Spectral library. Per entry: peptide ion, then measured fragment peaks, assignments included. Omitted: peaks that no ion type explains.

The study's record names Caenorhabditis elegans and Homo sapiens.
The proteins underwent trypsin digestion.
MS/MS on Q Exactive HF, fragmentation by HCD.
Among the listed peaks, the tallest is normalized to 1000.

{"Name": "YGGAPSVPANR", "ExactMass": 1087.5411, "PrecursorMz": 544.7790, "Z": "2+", "masses": [87.06, 136.08, 175.12, 221.09, 278.11, 370.71, 440.23, 457.25, 643.35, 740.41, 925.48], "heights": [153, 639, 247, 307, 1000, 237, 133, 502, 163, 943, 117], "assignment": ["immonium N", "immonium Y", "y1", "b2", "b3", "y7 2+", "y4-NH3", "y4", "y6", "y7", "y10"]}
Certainty: confident